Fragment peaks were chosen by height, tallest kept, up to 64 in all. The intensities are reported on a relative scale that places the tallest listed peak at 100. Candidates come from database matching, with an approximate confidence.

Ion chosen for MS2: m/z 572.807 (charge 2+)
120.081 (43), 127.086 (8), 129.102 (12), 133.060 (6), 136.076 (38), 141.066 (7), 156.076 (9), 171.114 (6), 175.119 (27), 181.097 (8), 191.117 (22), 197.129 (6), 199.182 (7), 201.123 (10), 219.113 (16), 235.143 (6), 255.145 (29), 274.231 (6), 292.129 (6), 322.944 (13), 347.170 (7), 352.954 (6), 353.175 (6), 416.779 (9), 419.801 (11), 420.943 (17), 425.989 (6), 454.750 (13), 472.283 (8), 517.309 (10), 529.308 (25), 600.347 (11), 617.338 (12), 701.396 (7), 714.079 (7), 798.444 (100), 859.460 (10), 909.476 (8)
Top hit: FAQPTAGPLSR (firm)
Modified residues: none; Calculated monoisotopic mass: 1143.6037 Da; Explained intensity: 53%; Cleavages seen: 7 of 10; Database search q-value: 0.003; From protein: Uncharacterized protein (PTSG_09215, F2UN18); Organism: Salpingoeca rosetta; Measured neutral mass: 1143.599 Da; Residues the ladder does not order: F1-A2, P8-S10
Assigned peaks: 798.444 y8, 120.081 F immonium, 175.119 y1, 529.308 y5, 191.117 a2, 219.113 b2, 454.750 y9-H2O++, 600.347 y6, 201.123 internal LS, 909.476 y9-NH3, 472.283 y4, 701.396 y7, 347.170 b3

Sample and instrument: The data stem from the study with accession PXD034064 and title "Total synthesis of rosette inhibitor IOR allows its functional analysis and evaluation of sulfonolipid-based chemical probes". Protein cleavage by trypsin.